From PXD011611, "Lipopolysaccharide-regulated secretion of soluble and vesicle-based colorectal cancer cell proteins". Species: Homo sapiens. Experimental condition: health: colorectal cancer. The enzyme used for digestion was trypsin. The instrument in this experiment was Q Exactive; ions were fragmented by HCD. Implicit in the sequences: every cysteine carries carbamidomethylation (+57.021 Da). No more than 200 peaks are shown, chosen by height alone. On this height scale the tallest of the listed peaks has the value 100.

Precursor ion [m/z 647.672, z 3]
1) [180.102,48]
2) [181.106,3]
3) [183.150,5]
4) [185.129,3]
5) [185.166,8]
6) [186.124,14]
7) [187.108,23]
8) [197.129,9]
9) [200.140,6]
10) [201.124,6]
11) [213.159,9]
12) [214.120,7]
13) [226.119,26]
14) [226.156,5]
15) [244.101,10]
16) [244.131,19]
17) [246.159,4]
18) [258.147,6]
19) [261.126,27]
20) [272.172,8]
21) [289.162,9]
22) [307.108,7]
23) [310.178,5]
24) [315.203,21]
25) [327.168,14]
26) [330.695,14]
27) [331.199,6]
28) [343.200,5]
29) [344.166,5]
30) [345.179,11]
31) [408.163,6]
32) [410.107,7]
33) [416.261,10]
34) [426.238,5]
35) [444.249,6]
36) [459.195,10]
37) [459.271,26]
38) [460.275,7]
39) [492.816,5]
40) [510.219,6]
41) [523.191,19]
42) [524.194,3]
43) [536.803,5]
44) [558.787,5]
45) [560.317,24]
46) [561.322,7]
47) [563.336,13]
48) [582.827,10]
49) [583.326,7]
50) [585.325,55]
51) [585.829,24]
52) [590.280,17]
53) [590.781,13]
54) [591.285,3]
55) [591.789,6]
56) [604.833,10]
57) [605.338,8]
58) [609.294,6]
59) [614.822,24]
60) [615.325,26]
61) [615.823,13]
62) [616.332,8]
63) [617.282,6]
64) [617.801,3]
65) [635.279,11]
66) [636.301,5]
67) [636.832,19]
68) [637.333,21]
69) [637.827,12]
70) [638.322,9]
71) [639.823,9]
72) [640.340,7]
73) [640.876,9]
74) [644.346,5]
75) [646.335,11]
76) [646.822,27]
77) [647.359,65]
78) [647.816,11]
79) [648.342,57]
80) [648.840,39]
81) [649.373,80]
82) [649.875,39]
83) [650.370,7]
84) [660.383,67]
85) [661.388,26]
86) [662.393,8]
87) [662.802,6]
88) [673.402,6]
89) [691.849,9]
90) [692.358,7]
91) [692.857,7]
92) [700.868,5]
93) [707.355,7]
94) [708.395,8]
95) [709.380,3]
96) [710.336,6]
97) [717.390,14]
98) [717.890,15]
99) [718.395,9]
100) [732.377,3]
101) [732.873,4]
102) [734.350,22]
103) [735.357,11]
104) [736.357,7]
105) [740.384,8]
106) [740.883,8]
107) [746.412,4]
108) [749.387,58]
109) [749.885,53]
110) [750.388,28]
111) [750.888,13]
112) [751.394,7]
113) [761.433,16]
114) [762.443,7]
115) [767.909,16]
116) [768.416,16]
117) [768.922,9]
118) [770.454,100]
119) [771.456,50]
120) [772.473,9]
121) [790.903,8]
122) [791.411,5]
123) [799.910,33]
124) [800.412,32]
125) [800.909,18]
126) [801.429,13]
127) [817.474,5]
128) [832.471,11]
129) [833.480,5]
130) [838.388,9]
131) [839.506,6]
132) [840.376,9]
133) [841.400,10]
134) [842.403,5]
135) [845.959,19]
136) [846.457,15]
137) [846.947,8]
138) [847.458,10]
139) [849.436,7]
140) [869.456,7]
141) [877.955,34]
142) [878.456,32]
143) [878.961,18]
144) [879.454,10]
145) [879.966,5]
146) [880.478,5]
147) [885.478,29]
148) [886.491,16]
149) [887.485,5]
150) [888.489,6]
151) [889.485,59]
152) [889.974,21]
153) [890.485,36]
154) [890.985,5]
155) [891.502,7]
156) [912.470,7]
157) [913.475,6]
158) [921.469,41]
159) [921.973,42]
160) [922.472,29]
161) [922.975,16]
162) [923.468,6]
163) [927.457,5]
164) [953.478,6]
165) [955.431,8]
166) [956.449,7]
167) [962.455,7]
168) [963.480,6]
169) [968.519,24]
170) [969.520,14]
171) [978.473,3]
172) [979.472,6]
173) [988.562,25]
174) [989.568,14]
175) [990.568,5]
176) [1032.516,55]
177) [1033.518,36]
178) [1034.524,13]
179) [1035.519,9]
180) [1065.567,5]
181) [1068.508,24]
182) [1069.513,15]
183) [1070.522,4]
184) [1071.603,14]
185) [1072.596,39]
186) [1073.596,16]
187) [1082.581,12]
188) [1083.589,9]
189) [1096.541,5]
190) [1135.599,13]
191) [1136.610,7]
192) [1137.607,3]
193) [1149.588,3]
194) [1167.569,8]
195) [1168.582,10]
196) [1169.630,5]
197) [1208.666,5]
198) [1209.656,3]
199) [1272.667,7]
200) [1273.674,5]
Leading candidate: VSGVTPQHM(ox)VGATPFAVAR
Conf.: secure
Modifications: oxidation on M9; Calculated monoisotopic mass: 1939.9938 Da; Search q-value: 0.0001; Source protein: Interferon-stimulated gene 20 kDa protein (ISG20, Q96AZ6); Taxon: Homo sapiens; Neutral mass: 1939.994 Da; Stretches of unproven order: A16-V17, A18-R19
Matched peaks: 246.16: y2; 416.26: y4; 563.34: y5; 660.38: y6; 330.70: y6^2; 761.43: y7; 832.47: y8; 889.49: y9; 988.56: y10; 1135.60: y11; 1272.67: y12; 636.83: y12^2; 700.87: y13^2; 749.39: y14^2; 799.91: y15^2; 849.44: y16^2; 877.96: y17^2; 921.47: y18^2; 187.11: b2; 244.13: b3; 343.20: b4; 444.25: b5; 1071.60: y11-CH4SO; 604.83: y12-CH4SO^2; 691.85: y13-H2O^2; 717.39: y14-CH4SO^2; 740.38: y14-H2O^2; 740.88: y14-NH3^2; 767.91: y15-CH4SO^2; 790.90: y15-H2O^2; 845.96: y17-CH4SO^2; 869.46: y17-NH3^2; 912.47: y18-H2O^2; 226.12: b3-H2O; 426.24: b5-H2O; 315.20: a4; 258.15: internal GVT; 327.17: internal TPQ; 345.18: internal SGVT; 331.20: y6^2 M+1; 605.34: y12-CH4SO^2 M+1; 637.33: y12^2 M+1; 661.39: y6 M+1; 662.39: y6 M+2; 717.89: y14-CH4SO^2 M+1; 718.40: y14-CH4SO^2 M+2; 749.89: y14^2 M+1; 750.39: y14^2 M+2; 750.89: y14^2 M+3; 762.44: y7 M+1; 768.42: y15-CH4SO^2 M+1; 768.92: y15-CH4SO^2 M+2; 791.41: y15-H2O^2 M+1; 800.41: y15^2 M+1; 800.91: y15^2 M+2; 833.48: y8 M+1; 846.46: y17-CH4SO^2 M+1; 878.46: y17^2 M+1; 878.96: y17^2 M+2; 890.49: y9 M+1; 921.97: y18^2 M+1; 922.47: y18^2 M+2; 922.98: y18^2 M+3; 989.57: y10 M+1; 990.57: y10 M+2; 1136.61: y11 M+1; 1137.61: y11 M+2; 1273.67: y12 M+1